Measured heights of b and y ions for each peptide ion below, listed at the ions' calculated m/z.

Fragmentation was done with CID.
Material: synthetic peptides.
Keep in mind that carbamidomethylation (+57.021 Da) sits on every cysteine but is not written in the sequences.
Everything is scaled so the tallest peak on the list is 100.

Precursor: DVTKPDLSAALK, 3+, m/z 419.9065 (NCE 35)
#1 130.602 / 1 y2++
#2 147.113 / 2 y1
#3 201.639 / 2 y4++
#4 215.103 / 13 b2
#5 245.155 / 2 y5++
#6 260.197 / 1 y2
#7 331.234 / 2 y3
#8 385.208 / 3 b7++
#9 402.271 / 12 y4
#10 407.737 / 20 y8++
#11 471.785 / 2 y9++
#12 489.303 / 5 y5
#13 499.761 / 2 b10++
#14 522.308 / 100 y10++
#15 556.303 / 2 b11++
#16 602.387 / 1 y6
#17 814.467 / 5 y8

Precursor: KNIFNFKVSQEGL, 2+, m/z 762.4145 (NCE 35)
#1 243.145 / 5 b2
#2 318.166 / 9 y3
#3 356.229 / 18 b3
#4 446.225 / 14 y4
#5 503.298 / 27 b4
#6 533.257 / 27 y5
#7 539.806 / 5 b9++
#8 603.835 / 23 b10++
#9 617.341 / 14 b5
#10 632.325 / 23 y6
#11 641.346 / 5 y11++
#12 668.356 / 68 b11++
#13 696.867 / 100 b12++
#14 698.367 / 18 y12++
#15 764.409 / 9 b6
#16 892.504 / 50 b7
#17 907.488 / 50 y8
#18 991.572 / 86 b8
#19 1021.531 / 68 y9
#20 1078.604 / 41 b9
#21 1168.600 / 82 y10
#22 1206.663 / 23 b10
#23 1281.684 / 36 y11
#24 1395.727 / 45 y12

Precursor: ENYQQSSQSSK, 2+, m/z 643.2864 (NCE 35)
#1 234.145 / 15 y2
#2 244.093 / 13 b2
#3 312.153 / 2 y6++
#4 321.177 / 28 y3
#5 407.156 / 7 b3
#6 440.212 / 20 y8++
#7 449.235 / 57 y4
#8 521.744 / 20 y9++
#9 535.215 / 17 b4
#10 536.267 / 54 y5
#11 578.765 / 20 y10++
#12 623.299 / 100 y6
#13 663.273 / 11 b5
#14 750.305 / 9 b6
#15 751.358 / 57 y7
#16 837.337 / 4 b7
#17 879.417 / 35 y8
#18 965.396 / 9 b8
#19 1042.480 / 22 y9
#20 1052.428 / 7 b9
#21 1156.523 / 4 y10

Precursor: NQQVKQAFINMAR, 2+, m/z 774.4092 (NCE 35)
#1 243.109 / 11 b2
#2 246.156 / 2 y2
#3 363.698 / 1 b6++
#4 371.167 / 33 b3
#5 377.197 / 5 y3
#6 470.236 / 29 b4
#7 475.747 / 2 y8++
#8 491.239 / 29 y4
#9 529.293 / 1 b9++
#10 539.795 / 5 y9++
#11 586.315 / 2 b10++
#12 589.329 / 4 y10++
#13 598.331 / 4 b5
#14 604.324 / 25 y5
#15 651.835 / 2 b11++
#16 653.358 / 16 y11++
#17 687.353 / 5 b12++
#18 717.388 / 11 y12++
#19 726.389 / 22 b6
#20 751.392 / 54 y6
#21 797.426 / 7 b7
#22 822.429 / 67 y7
#23 944.495 / 5 b8
#24 950.488 / 100 y8
#25 1057.579 / 9 b9
#26 1078.583 / 91 y9
#27 1171.622 / 2 b10
#28 1177.651 / 39 y10
#29 1302.662 / 2 b11
#30 1305.710 / 16 y11
#31 1373.699 / 6 b12

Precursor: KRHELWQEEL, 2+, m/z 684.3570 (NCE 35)
#1 285.203 / 5 b2
#2 390.187 / 2 y3
#3 422.262 / 4 b3
#4 425.738 / 6 b6++
#5 489.767 / 14 b7++
#6 518.246 / 7 y4
#7 542.259 / 5 y8++
#8 551.305 / 11 b4
#9 554.288 / 45 b8++
#10 618.810 / 100 b9++
#11 620.309 / 10 y9++
#12 664.389 / 23 b5
#13 704.325 / 4 y5
#14 817.409 / 2 y6
#15 850.468 / 22 b6
#16 946.452 / 1 y7
#17 978.527 / 13 b7
#18 1083.510 / 7 y8
#19 1107.569 / 4 b8
#20 1239.612 / 5 y9

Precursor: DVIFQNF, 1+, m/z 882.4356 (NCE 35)
#1 280.129 / 5 y2
#2 328.187 / 28 b3
#3 408.188 / 25 y3
#4 475.255 / 27 b4
#5 555.256 / 73 y4
#6 603.314 / 47 b5
#7 668.340 / 39 y5
#8 717.357 / 100 b6
#9 767.409 / 4 y6

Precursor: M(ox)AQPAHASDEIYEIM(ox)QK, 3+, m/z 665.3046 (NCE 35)
#1 219.080 / 4 b2
#2 275.171 / 2 y2
#3 326.647 / 1 b6++
#4 347.138 / 11 b3
#5 362.166 / 2 b7++
#6 405.682 / 6 b8++
#7 414.202 / 18 y6++
#8 422.207 / 28 y3
#9 444.191 / 1 b4
#10 463.195 / 6 b9++
#11 470.744 / 7 y7++
#12 515.228 / 2 b5
#13 527.717 / 56 b10++
#14 535.291 / 33 y4
#15 584.259 / 84 b11++
#16 592.779 / 3 y9++
#17 636.295 / 4 y10++
#18 652.287 / 5 b6
#19 723.324 / 2 b7
#20 730.312 / 46 b13++
#21 740.343 / 3 y12++
#22 775.861 / 5 y13++
#23 786.854 / 35 b14++
#24 810.356 / 11 b8
#25 824.388 / 53 y14++
#26 827.397 / 100 y6
#27 860.371 / 17 b15++
#28 888.417 / 12 y15++
#29 923.936 / 2 y16++
#30 924.401 / 13 b16++
#31 925.383 / 7 b9
#32 940.481 / 9 y7
#33 1054.426 / 25 b10
#34 1069.523 / 3 y8
#35 1167.510 / 17 b11
#36 1184.550 / 2 y9

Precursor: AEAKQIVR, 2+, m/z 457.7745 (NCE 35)
#1 175.119 / 8 y1
#2 200.613 / 9 b4++
#3 201.087 / 11 b2
#4 272.124 / 3 b3
#5 274.187 / 5 y2
#6 322.216 / 6 y5++
#7 357.735 / 100 y6++
#8 370.719 / 2 b7++
#9 387.271 / 15 y3
#10 400.219 / 3 b4
#11 422.256 / 4 y7++
#12 515.330 / 50 y4
#13 528.278 / 4 b5
#14 641.362 / 2 b6
#15 643.425 / 12 y5
#16 714.462 / 20 y6
#17 740.430 / 5 b7

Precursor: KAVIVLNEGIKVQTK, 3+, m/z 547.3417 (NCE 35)
#1 200.139 / 2 b2
#2 248.160 / 2 y2
#3 299.208 / 2 b3
#4 302.195 / 1 y5++
#5 358.737 / 3 y6++
#6 376.219 / 2 y3
#7 387.248 / 12 y7++
#8 412.292 / 4 b4
#9 434.269 / 8 b8++
#10 451.769 / 3 y8++
#11 462.779 / 3 b9++
#12 475.287 / 8 y4
#13 508.790 / 17 y9++
#14 511.360 / 13 b5
#15 519.321 / 13 b10++
#16 565.332 / 8 y10++
#17 583.369 / 3 b11++
#18 603.382 / 10 y5
#19 614.867 / 30 y11++
#20 624.444 / 9 b6
#21 671.409 / 25 y12++
#22 716.466 / 4 y6
#23 720.943 / 30 y13++
#24 738.487 / 6 b7
#25 747.456 / 9 b14++
#26 756.461 / 100 y14++
#27 773.488 / 7 y7
#28 867.530 / 4 b8
#29 902.531 / 2 y8
#30 924.551 / 2 b9
#31 1016.573 / 3 y9
#32 1037.635 / 2 b10
#33 1129.658 / 1 y10

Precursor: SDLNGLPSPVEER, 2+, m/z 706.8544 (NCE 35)
#1 430.193 / 2 b4
#2 433.204 / 2 y3
#3 600.299 / 28 b6
#4 605.825 / 3 y11++
#5 629.325 / 4 y5
#6 716.357 / 2 y6
#7 784.384 / 1 b8
#8 813.410 / 100 y7
#9 926.494 / 3 y8
#10 980.505 / 1 b10
#11 983.516 / 5 y9
#12 1097.559 / 2 y10

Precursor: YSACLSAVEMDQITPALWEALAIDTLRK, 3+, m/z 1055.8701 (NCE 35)
#1 416.298 / 1 y3
#2 482.170 / 2 b4
#3 517.346 / 6 y4
#4 565.332 / 1 y10++
#5 595.254 / 3 b5
#6 632.373 / 6 y5
#7 658.372 / 3 y11++
#8 682.286 / 2 b6
#9 714.914 / 1 y12++
#10 745.457 / 6 y6
#11 750.433 / 2 y13++
#12 753.324 / 4 b7
#13 798.959 / 27 y14++
#14 816.494 / 6 y7
#15 849.483 / 33 y15++
#16 852.392 / 8 b8
#17 906.025 / 7 y16++
#18 929.578 / 3 y8
#19 970.054 / 20 y17++
#20 981.435 / 7 b9
#21 1000.615 / 6 y9
#22 1027.568 / 39 y18++
#23 1093.088 / 38 y19++
#24 1112.475 / 4 b10
#25 1129.658 / 5 y10
#26 1157.609 / 100 y20++
#27 1207.143 / 65 y21++
#28 1227.502 / 3 b11
#29 1242.662 / 42 y22++
#30 1286.178 / 70 y23++
#31 1315.737 / 5 y11
#32 1342.720 / 19 y24++
#33 1355.561 / 2 b12
#34 1422.735 / 5 y25++
#35 1428.821 / 2 y12
#36 1468.645 / 5 b13
#37 1501.770 / 1 y27++
#38 1569.692 / 3 b14
#39 1596.911 / 3 y14
#40 1697.958 / 1 y15